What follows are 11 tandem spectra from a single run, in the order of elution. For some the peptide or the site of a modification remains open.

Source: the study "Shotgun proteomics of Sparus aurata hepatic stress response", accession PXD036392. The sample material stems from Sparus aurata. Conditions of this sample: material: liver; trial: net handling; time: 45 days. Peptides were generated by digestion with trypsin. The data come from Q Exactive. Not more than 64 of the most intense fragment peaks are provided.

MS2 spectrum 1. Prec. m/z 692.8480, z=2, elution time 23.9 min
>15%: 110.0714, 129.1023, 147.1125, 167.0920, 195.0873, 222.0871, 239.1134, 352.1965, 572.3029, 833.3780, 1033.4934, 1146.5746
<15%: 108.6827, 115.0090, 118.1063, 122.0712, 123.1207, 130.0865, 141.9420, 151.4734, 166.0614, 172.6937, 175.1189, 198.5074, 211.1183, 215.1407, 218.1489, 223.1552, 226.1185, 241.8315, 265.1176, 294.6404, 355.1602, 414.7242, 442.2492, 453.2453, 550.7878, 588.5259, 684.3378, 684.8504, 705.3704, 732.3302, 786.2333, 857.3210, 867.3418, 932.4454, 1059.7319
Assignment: THLTVTC[Carbamidomethyl]PGAEAK, 0.75
Peak identities: 110.07 imm(H); 129.10 y1-H2O; 130.09 y1-NH3; 147.11 y1; 211.12 a2; 218.15 y2; 226.12 int PGA; 239.11 b2; 352.20 b3; 355.16 int PGAE; 453.25 b4; 572.30 y6; 684.34 precursor-NH3^2; 732.33 y7; 833.38 y8; 932.45 y9; 1033.49 y10; 1146.57 y11

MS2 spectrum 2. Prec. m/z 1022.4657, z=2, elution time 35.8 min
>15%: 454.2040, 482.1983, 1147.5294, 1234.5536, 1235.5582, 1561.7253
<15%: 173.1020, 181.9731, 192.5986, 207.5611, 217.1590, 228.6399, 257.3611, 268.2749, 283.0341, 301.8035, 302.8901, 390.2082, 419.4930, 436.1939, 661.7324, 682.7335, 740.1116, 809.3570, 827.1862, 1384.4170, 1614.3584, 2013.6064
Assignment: DATGHPMVSGANC[Carbamidomethyl]AANVGSAR picked at isotope +1, 0.60
Peak identities: 390.21 y4; 454.20 a5; 482.20 b5; 809.36 b8; 1147.53 y12; 1234.55 y13; 1235.56 y13 13C; 1561.73 y16

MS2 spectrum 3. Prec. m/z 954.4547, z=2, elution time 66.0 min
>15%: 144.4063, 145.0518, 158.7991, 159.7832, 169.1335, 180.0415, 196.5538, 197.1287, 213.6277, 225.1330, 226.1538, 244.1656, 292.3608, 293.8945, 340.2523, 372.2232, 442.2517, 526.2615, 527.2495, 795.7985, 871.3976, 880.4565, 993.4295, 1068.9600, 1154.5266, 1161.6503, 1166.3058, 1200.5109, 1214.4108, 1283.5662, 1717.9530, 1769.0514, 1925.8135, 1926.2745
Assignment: PVSNQVEC[Carbamidomethyl]NPYFTQPK, 0.90
Error: +3.4 ppm
Backbone bonds with an ion: 7 of 15
Peak identities: 169.13 a2; 197.13 b2; 226.15 y2-H2O; 244.17 y2; 372.22 y3; 526.26 b5; 880.46 y7; 1154.53 y9; 1283.57 y10

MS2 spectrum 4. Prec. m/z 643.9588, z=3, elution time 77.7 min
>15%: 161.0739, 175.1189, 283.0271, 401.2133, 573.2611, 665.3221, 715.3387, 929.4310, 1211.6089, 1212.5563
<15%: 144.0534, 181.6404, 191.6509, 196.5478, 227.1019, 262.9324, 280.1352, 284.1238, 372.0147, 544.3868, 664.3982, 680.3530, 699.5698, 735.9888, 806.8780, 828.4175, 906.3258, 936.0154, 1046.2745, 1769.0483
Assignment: GMEPADPDAPVLAAGDPER with a sodium ion in place of a proton (+21.982 Da); the site is not settled, 0.40
Peak identities: 161.07 a2; 175.12 y1; 227.10 int EP; 284.12 int PAD; 401.21 y3; 573.26 y5; 665.32 y13^2; 715.34 y7; 806.88 y16^2; 828.42 y8; 906.33 b9

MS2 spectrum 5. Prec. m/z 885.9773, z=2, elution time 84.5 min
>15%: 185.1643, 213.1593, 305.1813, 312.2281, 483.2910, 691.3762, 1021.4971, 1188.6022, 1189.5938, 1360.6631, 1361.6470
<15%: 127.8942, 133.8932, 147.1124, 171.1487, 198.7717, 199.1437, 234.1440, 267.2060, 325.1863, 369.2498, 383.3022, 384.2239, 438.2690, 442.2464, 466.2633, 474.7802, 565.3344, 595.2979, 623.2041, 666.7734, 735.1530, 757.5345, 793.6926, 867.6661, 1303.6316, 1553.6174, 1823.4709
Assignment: VLVVGNPANTN[Deamidated]C[Carbamidomethyl]LIASK, 0.65 / VLVVGNPAN[Deamidated]TNC[Carbamidomethyl]LIASK, 0.30
Too few site-determining ions to place the modification firmly.
Peak identities (best match): 147.11 y1; 171.15 int VV-CO; 185.16 a2; 199.14 int VV; 213.16 b2; 234.14 y2; 305.18 y3; 312.23 b3; 369.25 int LVVG; 565.33 b6-NH3; 595.30 y11^2; 691.38 y6; 1021.50 y9; 1189.59 y11; 1303.63 y12; 1360.66 y13

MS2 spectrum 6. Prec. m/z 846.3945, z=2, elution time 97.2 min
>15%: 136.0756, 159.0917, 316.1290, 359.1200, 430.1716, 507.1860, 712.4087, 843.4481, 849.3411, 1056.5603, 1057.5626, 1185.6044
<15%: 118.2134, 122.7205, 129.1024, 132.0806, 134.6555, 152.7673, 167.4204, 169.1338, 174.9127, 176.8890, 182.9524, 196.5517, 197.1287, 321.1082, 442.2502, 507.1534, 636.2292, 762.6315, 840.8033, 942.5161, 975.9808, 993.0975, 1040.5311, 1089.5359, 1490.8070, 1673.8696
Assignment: [Formyl]-EYWENVMPASGRPK, 0.40
Peak identities: 129.10 y1-H2O; 136.08 imm(Y); 159.09 imm(W); 316.13 int WE; 321.11 b2; 430.17 int WEN; 507.19 b3; 636.23 b4; 712.41 y7; 843.45 y8; 849.34 b6; 942.52 y9; 1056.56 y10; 1057.56 y10 13C; 1185.60 y11

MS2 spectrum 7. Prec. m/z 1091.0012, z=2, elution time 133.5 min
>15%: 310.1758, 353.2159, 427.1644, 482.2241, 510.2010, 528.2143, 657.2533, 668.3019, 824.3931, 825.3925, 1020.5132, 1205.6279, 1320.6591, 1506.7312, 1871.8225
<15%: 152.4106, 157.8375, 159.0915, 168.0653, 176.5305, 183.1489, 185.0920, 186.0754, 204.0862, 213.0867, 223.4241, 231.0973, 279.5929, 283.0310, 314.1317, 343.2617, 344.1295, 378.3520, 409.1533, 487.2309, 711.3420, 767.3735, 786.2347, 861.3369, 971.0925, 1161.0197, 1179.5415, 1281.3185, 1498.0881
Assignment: C[Pyro-carbamidomethyl]LSTTEWDGKPVGVWGDYK, 0.70
Peak identities: 159.09 imm(W); 213.09 int TE-H2O; 231.10 int TE; 310.18 y2; 344.13 b3; 353.22 int PVGV; 427.16 b4-H2O; 482.22 y4; 487.23 int WDGK; 528.21 b5-H2O; 657.25 b6-H2O; 668.30 y5; 767.37 y6; 824.39 y7; 861.34 b7; 1020.51 y9; 1205.63 y11; 1320.66 y12; 1506.73 y13; 1871.82 b17

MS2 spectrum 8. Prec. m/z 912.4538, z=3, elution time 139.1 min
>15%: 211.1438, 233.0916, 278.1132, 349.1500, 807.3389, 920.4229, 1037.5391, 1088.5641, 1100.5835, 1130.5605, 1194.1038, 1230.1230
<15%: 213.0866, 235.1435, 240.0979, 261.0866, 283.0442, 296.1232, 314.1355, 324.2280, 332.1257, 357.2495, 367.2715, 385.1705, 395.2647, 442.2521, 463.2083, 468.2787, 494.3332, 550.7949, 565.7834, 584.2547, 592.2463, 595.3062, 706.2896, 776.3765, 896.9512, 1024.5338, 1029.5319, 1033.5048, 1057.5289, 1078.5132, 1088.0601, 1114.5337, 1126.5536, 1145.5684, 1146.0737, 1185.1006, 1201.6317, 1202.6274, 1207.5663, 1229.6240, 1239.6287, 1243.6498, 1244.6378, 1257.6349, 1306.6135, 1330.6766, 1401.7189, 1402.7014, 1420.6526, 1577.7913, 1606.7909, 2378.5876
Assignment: no reliable match

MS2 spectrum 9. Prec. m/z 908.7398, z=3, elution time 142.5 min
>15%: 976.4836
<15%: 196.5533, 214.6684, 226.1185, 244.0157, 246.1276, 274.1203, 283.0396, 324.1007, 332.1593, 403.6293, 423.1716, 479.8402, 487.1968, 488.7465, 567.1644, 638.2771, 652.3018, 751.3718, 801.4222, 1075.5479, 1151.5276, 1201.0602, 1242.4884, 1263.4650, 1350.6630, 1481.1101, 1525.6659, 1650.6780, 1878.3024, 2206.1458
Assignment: YC[Carbamidomethyl]VGDEISMADIC[Carbamidomethyl]LVPQVYNAER with a sodium ion in place of a proton (+21.982 Da) (unlocalised), 0.40
Peak identities: 226.12 int PQ; 246.13 int IC[Carbamidomethyl]-CO; 274.12 int IC[Carbamidomethyl]; 324.10 b2; 423.17 b3; 488.75 y8^2; 652.30 y5; 751.37 y6; 976.48 y8; 1075.55 y9; 1151.53 y20^2; 1201.06 y21^2; 1263.47 b11

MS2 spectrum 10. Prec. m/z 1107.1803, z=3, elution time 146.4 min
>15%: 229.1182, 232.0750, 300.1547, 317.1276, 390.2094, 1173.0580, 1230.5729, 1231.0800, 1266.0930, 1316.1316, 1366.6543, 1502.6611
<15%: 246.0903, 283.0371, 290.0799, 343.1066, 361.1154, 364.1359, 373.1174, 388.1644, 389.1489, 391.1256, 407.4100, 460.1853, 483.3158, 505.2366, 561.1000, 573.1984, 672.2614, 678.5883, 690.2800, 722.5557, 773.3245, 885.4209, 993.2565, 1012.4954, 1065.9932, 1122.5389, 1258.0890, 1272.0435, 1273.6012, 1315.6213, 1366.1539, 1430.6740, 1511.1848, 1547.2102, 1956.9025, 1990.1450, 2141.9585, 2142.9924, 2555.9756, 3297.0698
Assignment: VEAC[Carbamidomethyl]ETVADTLFNTVWTLGC[Carbamidomethyl]RPYMN[Deamidated]SQR, 0.90
Error: +2.5 ppm
Backbone bonds with an ion: 12 of 27
Peak identities: 229.12 b2; 232.08 int AC[Carbamidomethyl]; 290.08 int C[Carbamidomethyl]E; 300.15 b3; 343.11 int EAC[Carbamidomethyl]-H2O; 361.12 int EAC[Carbamidomethyl]; 373.12 int C[Carbamidomethyl]ET-H2O; 390.21 y3; 391.13 int C[Carbamidomethyl]ET; 460.19 b4; 505.24 y4; 672.26 b6-H2O; 690.28 b6; 1065.99 y17^2; 1122.54 y18^2; 1173.06 y19^2; 1230.57 y20^2; 1231.08 y20^2 13C; 1266.09 y21^2; 1315.62 y22^2; 1316.13 y22^2 13C; 1366.15 y23^2; 1366.65 y23^2 13C; 1430.67 y24^2

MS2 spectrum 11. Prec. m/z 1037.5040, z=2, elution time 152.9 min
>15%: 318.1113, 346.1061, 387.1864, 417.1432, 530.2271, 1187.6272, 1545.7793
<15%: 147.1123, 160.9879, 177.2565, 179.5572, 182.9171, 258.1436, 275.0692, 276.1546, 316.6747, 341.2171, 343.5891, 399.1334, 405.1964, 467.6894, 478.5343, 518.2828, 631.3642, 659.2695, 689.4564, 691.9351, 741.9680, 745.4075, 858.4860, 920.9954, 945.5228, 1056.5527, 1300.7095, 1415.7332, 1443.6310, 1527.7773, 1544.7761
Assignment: [Formyl]-MDAAIEDLNQSLNLLEEK, 0.90
Error: -0.1 ppm
Backbone bonds with an ion: 15 of 17
Peak identities: 147.11 y1; 258.14 y2-H2O; 275.07 b2; 276.15 y2; 318.11 a3; 341.22 int LNL; 346.11 b3; 387.19 y3-H2O; 399.13 b4-H2O; 405.20 y3; 417.14 b4; 518.28 y4; 530.23 b5; 631.36 y5; 659.27 b6; 745.41 y6; 858.49 y7; 945.52 y8; 1056.55 y9-NH3; 1187.63 y10; 1300.71 y11; 1415.73 y12; 1443.63 b13; 1544.78 y13; 1545.78 y13 13C